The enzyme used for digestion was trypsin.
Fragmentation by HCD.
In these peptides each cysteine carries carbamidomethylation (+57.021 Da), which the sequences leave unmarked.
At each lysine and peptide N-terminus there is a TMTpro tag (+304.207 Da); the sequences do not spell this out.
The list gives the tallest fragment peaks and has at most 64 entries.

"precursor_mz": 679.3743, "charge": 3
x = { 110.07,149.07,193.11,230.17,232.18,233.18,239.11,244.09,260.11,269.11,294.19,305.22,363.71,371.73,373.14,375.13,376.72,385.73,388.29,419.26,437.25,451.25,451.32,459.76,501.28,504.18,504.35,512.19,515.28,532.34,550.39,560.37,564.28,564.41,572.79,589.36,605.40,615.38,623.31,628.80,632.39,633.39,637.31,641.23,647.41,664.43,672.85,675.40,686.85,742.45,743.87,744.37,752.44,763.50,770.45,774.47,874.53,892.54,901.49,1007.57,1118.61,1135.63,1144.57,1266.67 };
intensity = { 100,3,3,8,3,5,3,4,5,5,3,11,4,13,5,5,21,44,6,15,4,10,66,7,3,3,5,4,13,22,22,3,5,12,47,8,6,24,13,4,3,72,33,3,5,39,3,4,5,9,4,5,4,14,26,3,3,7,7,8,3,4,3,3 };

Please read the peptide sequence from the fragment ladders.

Neutral mass 2035.101 Da (precursor m/z 679.3743, 3+).

y ions, from the C-terminus, starting at water plus a proton (19.018):
y1 451.32: +432.30 = K(+304.21)
y2 550.39: +99.07 = V
y3 664.43: +114.04 = N
y4 763.50: +99.07 = V
y5 892.54: +129.04 = E
y6 1007.57: +115.03 = D
y7 1135.63: +128.06 = Q
y8 1266.67: +131.04 = M
Spacing between the final y ion and MH+: 769.44 = an unassigned stretch

The b-ion series, read from the N-terminus, with a start of 1.007 (one proton):
b1 419.26: +418.25 = N with the terminal +304.21
b2 532.34: +113.08 = L/I
b3 633.39: +101.05 = T
b4 770.45: +137.06 = H
b5 901.49: +131.04 = M
b7 1144.57: +243.08 = a gap that may be D + Q, or E + N (this step gives no order)

NLTHMQDEVNVK, calculated mass 2035.102 Da, is the peptide that was matched. The mass differences alone cannot distinguish L from I.

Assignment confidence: secure
Ions assigned:
y1 451.32
y2 550.39
y3 664.43
y4 763.50
y5 892.54
y6 1007.57
y7 1135.63
y8 1266.67
b1 419.26
b2 532.34
b3 633.39
b4 770.45
b4++ 385.73
b5 901.49
b5++ 451.25
b6++ 515.28
b7 1144.57
b7++ 572.79
b8++ 637.31
b9++ 686.85
b10++ 743.87
y3-NH3 647.41
y5-H2O 874.53
b3-H2O 615.38
b4-H2O 752.44
b4-H2O++ 376.72
b7-NH3++ 564.28
b8-NH3++ 628.80
a2 504.35
a3 605.40
a4 742.45
int(TH) 239.11
int(QD) 244.09
int(MQ) 260.11
int(HM) 269.11
int(QDE) 373.14
int(MQD) 375.13
int(MQDE) 504.18
int(HMQD) 512.19
imm. H 110.07
cleaved tag 305.22
b10++ 13C 744.37